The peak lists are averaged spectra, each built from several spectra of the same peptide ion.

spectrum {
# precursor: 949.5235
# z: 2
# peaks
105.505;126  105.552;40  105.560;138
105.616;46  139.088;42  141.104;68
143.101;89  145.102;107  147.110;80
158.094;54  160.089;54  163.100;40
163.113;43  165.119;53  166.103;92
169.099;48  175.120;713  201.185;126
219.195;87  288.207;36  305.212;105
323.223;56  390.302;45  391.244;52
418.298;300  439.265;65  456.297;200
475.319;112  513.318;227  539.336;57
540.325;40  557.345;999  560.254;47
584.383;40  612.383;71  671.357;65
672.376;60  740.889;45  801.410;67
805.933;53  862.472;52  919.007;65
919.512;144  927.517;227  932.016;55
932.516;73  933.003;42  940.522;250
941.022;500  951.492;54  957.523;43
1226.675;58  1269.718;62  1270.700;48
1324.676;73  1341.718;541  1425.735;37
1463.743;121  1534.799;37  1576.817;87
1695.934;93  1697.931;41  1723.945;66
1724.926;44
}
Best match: [iTRAQ8plex]-IGHTVEREDTPAIR, high, 99%
Bonds covered: 10 of 13 | From protein: Large ribosomal subunit protein uL30 (rpmD, P0AG51) | Organism: Escherichia coli
Ion assignments: int. PA-CO 141.104 | y1-NH3+ 158.094 | int. PA 169.099 | y1+ 175.120 | y2+ 288.207 | intact tag 305.212 | a1+ 390.302 | b1+ 418.298 | y4-NH3+ 439.265 | y4+ 456.297 | b2+ 475.319 | y5-H2O+ 539.336 | y5-NH3+ 540.325 | y5+ 557.345 | a3+ 584.383 | b3+ 612.383 | b9++ 671.357 | y6+ 672.376 | y13++ 740.889 | y7+ 801.410 | b12++ 805.933 | b13++ 862.472 | precursor-H2O++ 940.522 | precursor-NH3++ 941.022 | y8+ 957.523 | b8+ 1226.675 | b9-NH3+ 1324.676 | b9+ 1341.718 | b10-NH3+ 1425.735 | y13-NH3+ 1463.743 | a13+ 1695.934 | b13+ 1723.945 | b13+ 13C 1724.926

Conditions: Source species: Escherichia coli. Which fragmentation method? HCD.